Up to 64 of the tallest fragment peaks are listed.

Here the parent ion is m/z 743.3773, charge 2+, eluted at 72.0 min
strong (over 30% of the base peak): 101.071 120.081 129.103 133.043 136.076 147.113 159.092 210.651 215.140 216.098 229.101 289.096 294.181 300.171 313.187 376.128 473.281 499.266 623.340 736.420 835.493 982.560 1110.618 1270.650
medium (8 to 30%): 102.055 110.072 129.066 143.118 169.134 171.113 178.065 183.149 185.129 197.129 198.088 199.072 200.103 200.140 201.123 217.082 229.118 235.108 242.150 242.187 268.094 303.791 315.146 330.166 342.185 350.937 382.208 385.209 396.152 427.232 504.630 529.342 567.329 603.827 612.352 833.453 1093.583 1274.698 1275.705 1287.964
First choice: TNC(cam)QFVLSELFK (confidence 0.99)
Mods: carbamidomethylation on C3 | Elemental formula: C67H104N16O20S | Monoisotopic mass: 1484.7334 Da | Precursor neutral mass: 1484.740 Da | Specificity: one end was not made by the enzyme | Stretches of unproven order: T1-N2, S8-L10
Ion assignments: y_8+ = 982.560, Imm-F = 120.081, b_2+ = 216.098, y_7+ = 835.493, y_6+ = 736.420, y_5+ = 623.340, Imm-Q = 101.071, Imm-C(cam) = 133.043, y_10+ = 1270.650, y_1-H2O+ = 129.103, y_2+ = 294.181, y_9+ = 1110.618, b_3+ = 376.128, y_1+ = 147.113, b_2-NH3+ = 199.072, b_2-H2O+ = 198.088, y_9-NH3+ = 1093.583, Imm-E = 102.055, int(LSE) = 330.166

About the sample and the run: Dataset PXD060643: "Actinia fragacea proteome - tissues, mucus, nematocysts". Source species: Actinia fragacea. Conditions of this sample: extract: SDT buffer protein extract, trypsin digest. The protease here was trypsin. Instrument: Q Exactive HF, HCD.